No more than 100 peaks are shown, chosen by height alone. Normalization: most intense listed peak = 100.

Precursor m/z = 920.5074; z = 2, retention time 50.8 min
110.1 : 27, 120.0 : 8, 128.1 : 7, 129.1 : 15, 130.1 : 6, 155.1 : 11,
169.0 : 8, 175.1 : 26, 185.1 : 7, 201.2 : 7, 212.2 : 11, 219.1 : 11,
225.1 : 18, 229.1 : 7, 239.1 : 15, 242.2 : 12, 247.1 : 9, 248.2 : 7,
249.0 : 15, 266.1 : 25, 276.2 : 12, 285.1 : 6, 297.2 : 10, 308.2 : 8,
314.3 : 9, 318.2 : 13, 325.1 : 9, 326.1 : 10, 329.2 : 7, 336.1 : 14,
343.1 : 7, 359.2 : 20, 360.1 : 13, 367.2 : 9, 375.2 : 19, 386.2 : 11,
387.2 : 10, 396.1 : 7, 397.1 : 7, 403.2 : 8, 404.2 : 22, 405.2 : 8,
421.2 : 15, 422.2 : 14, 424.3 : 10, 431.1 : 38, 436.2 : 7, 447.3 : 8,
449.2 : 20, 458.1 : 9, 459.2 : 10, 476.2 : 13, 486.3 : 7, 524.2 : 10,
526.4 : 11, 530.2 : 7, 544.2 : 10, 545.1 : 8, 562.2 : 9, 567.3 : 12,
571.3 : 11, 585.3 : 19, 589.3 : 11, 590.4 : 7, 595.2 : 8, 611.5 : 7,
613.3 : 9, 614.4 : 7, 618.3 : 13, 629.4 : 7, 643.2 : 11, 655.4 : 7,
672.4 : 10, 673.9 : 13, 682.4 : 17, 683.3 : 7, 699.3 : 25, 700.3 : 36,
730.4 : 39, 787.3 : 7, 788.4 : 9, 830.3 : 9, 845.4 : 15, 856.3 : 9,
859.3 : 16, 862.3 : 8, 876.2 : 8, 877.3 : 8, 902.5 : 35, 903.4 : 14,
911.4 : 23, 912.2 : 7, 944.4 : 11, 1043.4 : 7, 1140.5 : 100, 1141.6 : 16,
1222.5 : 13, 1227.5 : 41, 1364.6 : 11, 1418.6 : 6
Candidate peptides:
1) VFQTHSPVVDSIAVK(cam)R (highly likely)
Monoisotopic mass: 1839.0003 Da
Mass error: -0.0 ppm
Matched intensity: 37%
Cleavages seen: 11 of 15
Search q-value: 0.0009
Measured neutral mass: 1839.000 Da
Order taken from the database: V1-F2, P7-V8, A13-K15
Matched peaks:
110.1: H immonium
120.0: F immonium
175.1: y1
219.1: a2
229.1: b2-H2O
247.1: b2
343.1: y2-NH3
375.2: b3
458.1: b4-H2O
459.2: b4-NH3 or y3
476.2: b4
530.2: y4
585.3: a5
595.2: b5-H2O
613.3: b5
643.2: y5
672.4: a6
700.3: b6
730.4: y6
845.4: y7
911.4: precursor-H2O++
944.4: y8
1140.5: y10
1141.6: y10 iso1
1227.5: y11
1364.6: y12 or b13-NH3

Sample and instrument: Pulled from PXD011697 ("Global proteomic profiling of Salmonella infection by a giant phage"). The biological source of the sample is Salmonella phage SPN3US. Conditions of this sample: material: cells; medium: M9CA medium with glucose. Proteolytic enzyme: trypsin. MS/MS acquired on Orbitrap Fusion Lumos. Fragment masses are of low resolution, good to about 0.5 m/z.